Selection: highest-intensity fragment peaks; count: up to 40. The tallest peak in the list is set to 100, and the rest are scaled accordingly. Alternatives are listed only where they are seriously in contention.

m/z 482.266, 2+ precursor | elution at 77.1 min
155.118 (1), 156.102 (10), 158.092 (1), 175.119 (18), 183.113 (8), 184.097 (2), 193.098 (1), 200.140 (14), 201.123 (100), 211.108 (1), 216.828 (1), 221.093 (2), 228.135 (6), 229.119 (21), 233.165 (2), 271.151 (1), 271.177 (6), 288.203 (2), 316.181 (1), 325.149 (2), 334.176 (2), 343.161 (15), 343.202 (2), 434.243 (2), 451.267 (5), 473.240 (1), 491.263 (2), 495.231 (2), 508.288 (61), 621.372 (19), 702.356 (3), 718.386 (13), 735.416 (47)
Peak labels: y1-NH3 (158.092), y1 (175.119), int. GY-CO (193.098), int. IN-CO (200.140), a2 (201.123), b2-H2O (211.108), int. GY (221.093), int. IN (228.135), b2 (229.119), y2-NH3 (271.177), y2 (288.203), b3-H2O (325.149), int. IGY (334.176), b3 (343.161), y3-NH3 (434.243), y3 (451.267), y4-NH3 (491.263), y4 (508.288), y5 (621.372), y6-NH3 (718.386), y6 (735.416)
Top hit: DINIGYLR (confidence 99%)
Modifications: none; Molecular formula: C43H70N12O13; Calculated monoisotopic mass: 962.5185 Da; From protein: ABC transporter (THAPSDRAFT_22526, B8C1N1); Location: 823-830; Neutral mass: 962.517 Da; Order not fixed by the main ion series: D1-I2

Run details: Experimental condition: organism: Thalassiosira pseudonana; strain: CCMP1335; material: whole cells; treatment: cobalt added (no zinc); time: log phase; medium: EDTA-buffered trace metal seawater medium. Protein cleavage by trypsin. For these measurements the instrument was Q Exactive.